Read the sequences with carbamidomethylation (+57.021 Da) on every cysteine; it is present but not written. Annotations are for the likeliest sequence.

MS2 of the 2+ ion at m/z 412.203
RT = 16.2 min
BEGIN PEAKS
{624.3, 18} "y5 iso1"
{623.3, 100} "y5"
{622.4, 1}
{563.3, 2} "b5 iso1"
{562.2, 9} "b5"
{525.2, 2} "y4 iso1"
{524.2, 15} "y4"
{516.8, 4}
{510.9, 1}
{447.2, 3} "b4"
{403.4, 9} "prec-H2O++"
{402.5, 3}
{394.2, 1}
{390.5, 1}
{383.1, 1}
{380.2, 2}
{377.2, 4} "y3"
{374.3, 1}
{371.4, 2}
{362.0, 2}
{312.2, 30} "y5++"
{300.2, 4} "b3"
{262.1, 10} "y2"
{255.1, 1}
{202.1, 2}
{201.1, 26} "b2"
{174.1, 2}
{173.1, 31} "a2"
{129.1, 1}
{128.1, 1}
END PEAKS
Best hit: TVVM[Oxidation]DSR (prob. 99%)
Modifications: oxidation on M4
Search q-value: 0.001
Measured neutral mass: 822.391 Da
Order not fixed by the main ion series: T1-V2, S6-R7

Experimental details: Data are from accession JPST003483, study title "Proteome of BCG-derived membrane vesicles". Species sampled: Mycobacterium tuberculosis variant bovis BCG. Conditions of this sample: strain: BCG; material: membrane vesicles; extract: SDS-PAGE in-gel tryptic digest. Protein digestion was performed with trypsin. Data were collected on LTQ Orbitrap Velos Pro. Fragment masses are of low resolution, good to about 0.5 m/z.